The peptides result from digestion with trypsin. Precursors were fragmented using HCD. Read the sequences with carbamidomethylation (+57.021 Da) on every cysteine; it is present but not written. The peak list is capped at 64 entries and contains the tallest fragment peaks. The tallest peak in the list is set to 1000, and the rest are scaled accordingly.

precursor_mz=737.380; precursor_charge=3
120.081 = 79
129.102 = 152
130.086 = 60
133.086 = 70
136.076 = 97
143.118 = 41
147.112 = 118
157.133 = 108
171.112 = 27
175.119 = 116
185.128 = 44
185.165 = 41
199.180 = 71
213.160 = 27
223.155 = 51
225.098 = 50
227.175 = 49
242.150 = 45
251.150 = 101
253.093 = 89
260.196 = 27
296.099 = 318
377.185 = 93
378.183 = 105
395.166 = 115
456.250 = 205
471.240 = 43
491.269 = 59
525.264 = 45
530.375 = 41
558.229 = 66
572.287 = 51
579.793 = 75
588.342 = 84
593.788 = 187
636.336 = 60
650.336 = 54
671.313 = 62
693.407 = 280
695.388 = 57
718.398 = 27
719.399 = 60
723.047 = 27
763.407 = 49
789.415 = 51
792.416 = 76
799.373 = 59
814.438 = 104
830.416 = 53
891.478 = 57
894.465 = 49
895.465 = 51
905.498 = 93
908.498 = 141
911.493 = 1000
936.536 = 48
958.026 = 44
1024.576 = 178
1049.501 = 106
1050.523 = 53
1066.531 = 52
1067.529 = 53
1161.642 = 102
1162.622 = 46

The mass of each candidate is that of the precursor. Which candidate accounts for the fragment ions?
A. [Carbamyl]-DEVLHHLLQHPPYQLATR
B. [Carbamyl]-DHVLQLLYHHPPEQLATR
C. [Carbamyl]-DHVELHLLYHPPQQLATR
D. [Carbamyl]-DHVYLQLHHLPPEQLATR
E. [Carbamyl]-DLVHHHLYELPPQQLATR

Candidate D. Count the b and y ions that match: 2 for A, 11 for B, 6 for C, 18 for D and 3 for E.

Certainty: 90%
Annotation: imm. Y at 136.076, int(LA-CO) at 157.133, y1 at 175.119, int(LA) at 185.128, int(LH-CO) at 223.155, int(LQ) at 242.150, int(LH) at 251.150, b2 at 296.099, b3 at 395.166, y8²⁺ at 456.250, b8²⁺ at 525.264, b4 at 558.229, y5 at 588.342, b9²⁺ at 593.788, int(PPEQLA) at 636.336, b10²⁺ at 650.336, b5 at 671.313, b6 at 799.373, y7 at 814.438, y15²⁺ at 908.498, y8 at 911.493, y16²⁺ at 958.026, y9 at 1024.576, b8 at 1049.501, y10 at 1161.642